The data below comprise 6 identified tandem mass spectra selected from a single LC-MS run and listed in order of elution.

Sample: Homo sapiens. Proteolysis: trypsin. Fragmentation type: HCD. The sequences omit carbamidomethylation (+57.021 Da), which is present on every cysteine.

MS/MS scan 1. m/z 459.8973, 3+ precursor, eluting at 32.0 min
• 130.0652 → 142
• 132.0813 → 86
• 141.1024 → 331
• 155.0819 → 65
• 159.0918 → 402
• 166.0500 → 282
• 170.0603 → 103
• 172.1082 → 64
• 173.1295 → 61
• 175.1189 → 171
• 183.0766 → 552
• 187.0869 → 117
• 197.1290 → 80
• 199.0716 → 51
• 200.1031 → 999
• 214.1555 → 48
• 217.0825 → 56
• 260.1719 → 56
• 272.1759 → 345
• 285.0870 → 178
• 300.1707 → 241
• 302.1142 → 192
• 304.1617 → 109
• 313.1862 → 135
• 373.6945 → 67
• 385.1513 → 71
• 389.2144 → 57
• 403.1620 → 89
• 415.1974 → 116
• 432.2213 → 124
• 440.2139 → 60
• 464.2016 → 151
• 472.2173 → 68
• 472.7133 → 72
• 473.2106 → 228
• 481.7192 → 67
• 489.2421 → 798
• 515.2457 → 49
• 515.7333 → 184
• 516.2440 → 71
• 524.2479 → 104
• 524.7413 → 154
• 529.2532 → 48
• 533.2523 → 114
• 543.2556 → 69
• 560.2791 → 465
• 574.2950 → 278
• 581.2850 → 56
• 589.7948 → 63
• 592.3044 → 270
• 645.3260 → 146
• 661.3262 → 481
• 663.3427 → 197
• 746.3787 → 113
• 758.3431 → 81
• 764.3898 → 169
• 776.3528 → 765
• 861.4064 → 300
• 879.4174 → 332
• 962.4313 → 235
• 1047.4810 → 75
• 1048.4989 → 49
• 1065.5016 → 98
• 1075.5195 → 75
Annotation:
175.1189  y1 +R
304.1617  y2 +E
432.2213  y3 +Q
489.2421  y4 +G
560.2791  y5 +A
661.3262  y6 +T
776.3528  y7 +D
962.4313  y8 +W
481.7192  y8^2+
1075.5195  y9 +I
415.1974  y3-NH3
472.2173  y4-NH3
543.2556  y5-NH3
758.3431  y7-H2O
472.7133  y8-H2O^2+
473.2106  y8-NH3^2+
529.2532  y9-H2O^2+
385.1513  int. WDT-H2O
403.1620  int. WDT
516.2440  int. IWDT
159.0918  Imm-W
Putative IDs: {"(ac)-FLIWDTAGQER": 0.99}
Modified residues: acetylation on the N-terminus | Monoisotopic mass: 1376.6725 Da | Mass error: -1.7 ppm | Intensity explained: 39% | Precursor neutral mass: 1376.670 Da | Stretches of unproven order: F1-L2

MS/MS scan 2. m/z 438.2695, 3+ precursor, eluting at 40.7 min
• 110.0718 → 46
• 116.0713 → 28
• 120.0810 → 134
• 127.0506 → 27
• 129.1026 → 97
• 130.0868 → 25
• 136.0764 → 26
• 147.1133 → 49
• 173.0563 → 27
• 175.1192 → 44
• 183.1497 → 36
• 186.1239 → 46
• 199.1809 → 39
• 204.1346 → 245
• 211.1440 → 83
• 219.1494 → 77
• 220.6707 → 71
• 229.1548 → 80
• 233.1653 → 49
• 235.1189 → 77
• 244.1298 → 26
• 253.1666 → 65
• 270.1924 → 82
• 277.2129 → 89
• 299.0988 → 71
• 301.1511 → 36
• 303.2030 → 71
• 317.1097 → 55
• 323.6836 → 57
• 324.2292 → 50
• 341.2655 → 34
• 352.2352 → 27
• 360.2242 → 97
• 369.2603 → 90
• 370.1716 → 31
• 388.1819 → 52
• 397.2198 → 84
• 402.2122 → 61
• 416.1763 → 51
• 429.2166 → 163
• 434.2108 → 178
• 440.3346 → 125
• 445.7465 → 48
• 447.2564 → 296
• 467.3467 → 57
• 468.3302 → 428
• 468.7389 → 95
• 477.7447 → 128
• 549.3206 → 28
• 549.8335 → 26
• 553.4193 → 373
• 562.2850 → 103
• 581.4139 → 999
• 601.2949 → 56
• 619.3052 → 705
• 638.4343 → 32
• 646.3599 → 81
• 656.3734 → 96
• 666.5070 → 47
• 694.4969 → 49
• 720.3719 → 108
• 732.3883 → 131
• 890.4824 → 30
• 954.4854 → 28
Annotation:
147.1133  y1 +K
204.1346  y2 +G
303.2030  y3 +V
360.2242  y4 +G
447.2564  y5 +S
562.2850  y6 +D
619.3052  y7 +G
732.3883  y8 +L
129.1026  y1-H2O
130.0868  y1-NH3
186.1239  y2-H2O
601.2949  y7-H2O
301.1511  y7-H2O^2+
244.1298  int. SGV
317.1097  int. GDSG
Putative IDs: {"(ac)-VKVLVLGDSGVGK": 0.90}
Modified residues: acetylation on the N-terminus | Monoisotopic mass: 1311.7762 Da | Mass error: +8.0 ppm | Intensity explained: 30% | From protein: Rab-like protein 3 (RABL3, Q5HYI8) | Taxon: Homo sapiens | Precursor neutral mass: 1311.787 Da | Stretches of unproven order: V1-V5

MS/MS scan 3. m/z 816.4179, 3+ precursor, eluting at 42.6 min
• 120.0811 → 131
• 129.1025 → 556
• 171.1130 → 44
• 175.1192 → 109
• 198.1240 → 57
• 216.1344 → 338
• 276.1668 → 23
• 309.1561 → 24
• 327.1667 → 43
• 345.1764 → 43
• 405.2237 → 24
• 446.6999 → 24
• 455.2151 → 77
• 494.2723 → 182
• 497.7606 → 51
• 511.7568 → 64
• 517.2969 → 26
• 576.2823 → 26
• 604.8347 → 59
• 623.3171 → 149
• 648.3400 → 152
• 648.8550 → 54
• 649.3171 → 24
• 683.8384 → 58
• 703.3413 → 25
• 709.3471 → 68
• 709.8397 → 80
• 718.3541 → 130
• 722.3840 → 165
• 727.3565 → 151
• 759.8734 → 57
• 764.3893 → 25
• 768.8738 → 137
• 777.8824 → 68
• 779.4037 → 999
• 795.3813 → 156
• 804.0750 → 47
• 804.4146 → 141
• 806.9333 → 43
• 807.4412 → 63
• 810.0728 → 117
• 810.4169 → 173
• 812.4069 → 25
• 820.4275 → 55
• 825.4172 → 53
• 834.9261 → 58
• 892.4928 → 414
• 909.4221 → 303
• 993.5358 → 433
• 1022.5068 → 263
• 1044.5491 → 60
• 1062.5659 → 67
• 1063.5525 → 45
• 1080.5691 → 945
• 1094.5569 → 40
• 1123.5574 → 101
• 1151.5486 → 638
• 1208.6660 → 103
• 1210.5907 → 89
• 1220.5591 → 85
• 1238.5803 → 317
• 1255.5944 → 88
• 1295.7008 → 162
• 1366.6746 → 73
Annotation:
175.1192  y1 +R
276.1668  y2 +T
494.2723  y4 +FA
623.3171  y5 +E
722.3840  y6 +V
779.4037  y7 +G
892.4928  y8 +I
993.5358  y9 +T
1080.5691  y10 +S
1208.6660  y11 +K
604.8347  y11^2+
1295.7008  y12 +S
405.2237  b3 +FTR
795.3813  b6 +NEF
909.4221  b7 +N
455.2151  b7^2+
1022.5068  b8 +L
511.7568  b8^2+
1151.5486  b9 +E
576.2823  b9^2+
1238.5803  b10 +S
1366.6746  b11 +K
683.8384  b11^2+
727.3565  b12^2+ +S
777.8824  b13^2+ +T
1062.5659  y10-H2O
1063.5525  y10-NH3
446.6999  b7-NH3^2+
1220.5591  b10-H2O
718.3541  b12-H2O^2+
768.8738  b13-H2O^2+
825.4172  b14-H2O^2+
1123.5574  a9
1210.5907  a10
810.0728  parent-H2O^3+
171.1130  int. IG
198.1240  int. SK-H2O
216.1344  int. SK
327.1667  int. ESK-H2O
345.1764  int. ESK
120.0811  Imm-F
Putative IDs: {"FTRNEFNLESKSTIGVEFATR isolated at M+1": 0.90}
Modified residues: none | Monoisotopic mass: 2445.2288 Da | Intensity explained: 79% | Precursor neutral mass: 2446.232 Da (M+1 peak) | Stretches of unproven order: F1-R3, N4-F6, F18-A19

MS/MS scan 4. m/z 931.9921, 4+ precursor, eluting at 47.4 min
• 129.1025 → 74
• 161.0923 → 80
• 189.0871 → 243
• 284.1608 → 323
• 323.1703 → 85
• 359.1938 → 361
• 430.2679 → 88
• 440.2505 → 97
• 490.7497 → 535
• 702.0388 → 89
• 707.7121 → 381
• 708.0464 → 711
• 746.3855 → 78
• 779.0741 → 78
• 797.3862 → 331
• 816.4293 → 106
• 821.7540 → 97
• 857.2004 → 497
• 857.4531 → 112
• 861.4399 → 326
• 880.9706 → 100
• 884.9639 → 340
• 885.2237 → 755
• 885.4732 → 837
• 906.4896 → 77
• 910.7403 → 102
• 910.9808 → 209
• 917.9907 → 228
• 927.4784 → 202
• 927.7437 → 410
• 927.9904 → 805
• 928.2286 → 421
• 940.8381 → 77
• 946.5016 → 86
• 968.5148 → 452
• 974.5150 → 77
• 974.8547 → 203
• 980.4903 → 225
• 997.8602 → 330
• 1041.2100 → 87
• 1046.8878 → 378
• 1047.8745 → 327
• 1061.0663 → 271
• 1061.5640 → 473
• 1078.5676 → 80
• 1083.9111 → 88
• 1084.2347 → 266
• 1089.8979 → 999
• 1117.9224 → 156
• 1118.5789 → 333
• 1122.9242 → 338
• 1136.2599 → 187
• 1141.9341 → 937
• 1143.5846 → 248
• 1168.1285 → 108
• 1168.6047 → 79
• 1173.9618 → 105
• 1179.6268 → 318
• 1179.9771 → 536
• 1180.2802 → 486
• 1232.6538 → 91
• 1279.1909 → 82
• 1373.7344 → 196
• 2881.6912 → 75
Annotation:
980.4903  y8
490.7497  y8^2+
797.3862  y13^2+
861.4399  y14^2+ +K
917.9907  y15^2+ +I
968.5148  y16^2+ +T
1061.0663  y18^2+ +GK
707.7121  y18^3+
1118.5789  y19^2+ +D
779.0741  y20^3+ +V
821.7540  y21^3+ +Q
997.8602  y26^3+
1046.8878  y27^3+ +F
1089.8979  y28^3+ +E
1122.9242  y29^3+ +V
1141.9341  y30^3+ +G
1179.6268  y31^3+ +I
189.0871  b2 +ST
359.1938  b4 +IG
284.1608  b3-H2O
440.2505  b5-H2O
161.0923  a2
927.4784  parent-H2O^4+
927.7437  parent-NH3^4+
708.0464  y18^3+ isotope
927.9904  parent-NH3^4+ isotope
1061.5640  y18^2+ isotope
Putative IDs: {"STIGVEFATRSIQVDGKTIKAQIWDTAGQERYR": 0.90}
Modified residues: none | Monoisotopic mass: 3723.9333 Da | Mass error: +1.6 ppm | Intensity explained: 57% | Precursor neutral mass: 3723.939 Da | Stretches of unproven order: S1-T2, A8-I12, G16-K17, A21-D25, T26-R33

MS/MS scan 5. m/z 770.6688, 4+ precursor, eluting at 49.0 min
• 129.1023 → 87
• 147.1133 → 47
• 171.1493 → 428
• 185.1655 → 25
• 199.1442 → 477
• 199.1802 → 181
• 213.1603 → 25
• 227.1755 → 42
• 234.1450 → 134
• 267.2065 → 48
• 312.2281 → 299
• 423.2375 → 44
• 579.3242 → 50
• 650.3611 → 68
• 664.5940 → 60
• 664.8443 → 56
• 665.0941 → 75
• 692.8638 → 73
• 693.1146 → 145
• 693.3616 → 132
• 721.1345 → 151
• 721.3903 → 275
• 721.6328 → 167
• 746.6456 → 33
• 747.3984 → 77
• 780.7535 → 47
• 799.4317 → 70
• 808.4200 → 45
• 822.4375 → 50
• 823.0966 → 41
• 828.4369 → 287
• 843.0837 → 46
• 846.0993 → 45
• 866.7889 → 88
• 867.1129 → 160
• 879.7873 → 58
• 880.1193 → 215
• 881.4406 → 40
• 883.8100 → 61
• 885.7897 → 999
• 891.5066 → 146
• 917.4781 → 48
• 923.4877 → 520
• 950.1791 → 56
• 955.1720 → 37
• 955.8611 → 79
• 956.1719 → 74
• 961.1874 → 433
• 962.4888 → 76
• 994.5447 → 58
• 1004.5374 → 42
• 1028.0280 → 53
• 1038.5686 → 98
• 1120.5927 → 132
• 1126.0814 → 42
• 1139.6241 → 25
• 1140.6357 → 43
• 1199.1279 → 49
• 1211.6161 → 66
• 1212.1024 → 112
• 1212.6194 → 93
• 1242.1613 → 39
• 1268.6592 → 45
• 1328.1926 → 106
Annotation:
147.1133  y1 +K
234.1450  y2 +S
1028.0280  y17^2+
1120.5927  y19^2+ +GK
747.3984  y19^3+
799.4317  y21^3+ +GV
1242.1613  y22^2+ +S
828.4369  y22^3+
866.7889  y23^3+ +D
1328.1926  y24^2+ +G
885.7897  y24^3+
923.4877  y25^3+ +I
692.8638  y25^4+
961.1874  y26^3+ +L
721.1345  y26^4+
199.1442  b2 +VV
312.2281  b3 +L
129.1023  y1-H2O
171.1493  a2
185.1655  int. VL-CO
199.1802  int. LI-CO
213.1603  int. VL
227.1755  int. LI
693.1146  y25^4+ isotope
693.3616  y25^4+ 2nd isotope
721.3903  y26^4+ isotope
Putative IDs: {"VVLIGDSGVGKSNLLSRFTRNEFNLESK": 0.90}
Modified residues: none | Monoisotopic mass: 3078.6462 Da | Mass error: -0.0 ppm | Intensity explained: 67% | Precursor neutral mass: 3078.646 Da | Stretches of unproven order: G8-V9, G10-K11, S12-E26

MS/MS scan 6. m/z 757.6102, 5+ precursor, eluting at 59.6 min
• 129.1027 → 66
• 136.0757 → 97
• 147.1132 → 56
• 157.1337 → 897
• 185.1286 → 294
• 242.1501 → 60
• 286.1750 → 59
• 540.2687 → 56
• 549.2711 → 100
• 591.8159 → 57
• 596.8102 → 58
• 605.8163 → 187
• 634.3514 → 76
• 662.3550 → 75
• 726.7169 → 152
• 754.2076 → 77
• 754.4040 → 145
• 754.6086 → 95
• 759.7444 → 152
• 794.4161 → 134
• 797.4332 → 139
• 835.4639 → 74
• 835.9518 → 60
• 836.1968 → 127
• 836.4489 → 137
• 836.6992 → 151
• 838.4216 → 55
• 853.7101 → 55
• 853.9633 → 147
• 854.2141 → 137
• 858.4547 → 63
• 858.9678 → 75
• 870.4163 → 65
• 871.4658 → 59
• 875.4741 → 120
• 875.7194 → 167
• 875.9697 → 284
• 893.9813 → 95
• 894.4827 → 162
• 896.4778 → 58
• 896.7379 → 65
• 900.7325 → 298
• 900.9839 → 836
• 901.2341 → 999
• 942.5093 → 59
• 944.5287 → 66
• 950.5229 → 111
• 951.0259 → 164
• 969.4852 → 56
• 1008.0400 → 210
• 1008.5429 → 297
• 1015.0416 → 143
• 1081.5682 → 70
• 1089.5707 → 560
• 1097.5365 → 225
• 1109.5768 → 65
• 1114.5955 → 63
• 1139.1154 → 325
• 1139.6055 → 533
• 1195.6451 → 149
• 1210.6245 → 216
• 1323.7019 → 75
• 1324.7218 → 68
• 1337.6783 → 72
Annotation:
147.1132  y1 +K
944.5287  y7
1337.6783  y10 +TYE
794.4161  y12^2+ +HL
858.4547  y13^2+ +K
893.9813  y14^2+ +A
950.5229  y15^2+ +I
1008.0400  y16^2+ +D
1089.5707  y17^2+ +Y
726.7169  y17^3+
1139.1154  y18^2+ +V
759.7444  y18^3+
1195.6451  y19^2+ +L
797.4332  y19^3+
185.1286  b2 +AI
286.1750  b3 +T
1210.6245  b12
605.8163  b12^2+
129.1027  y1-H2O
596.8102  b12-H2O^2+
157.1337  a2
754.2076  parent-NH3^5+
242.1501  int. GAL
136.0757  Imm-Y
754.4040  parent-NH3^5+ isotope
754.6086  parent-NH3^5+ 2nd isotope
894.4827  y14^2+ isotope
951.0259  y15^2+ isotope
1008.5429  y16^2+ isotope
Putative IDs: {"AITSAYYRGAVGALLVYDIAKHLTYENVERWLK": 0.90}
Modified residues: none | Monoisotopic mass: 3783.0148 Da | Mass error: -0.1 ppm | Intensity explained: 48% | Precursor neutral mass: 3783.015 Da | Stretches of unproven order: A1-I2, S4-G12, A13-L14, H22-L23, T24-E26, N27-L32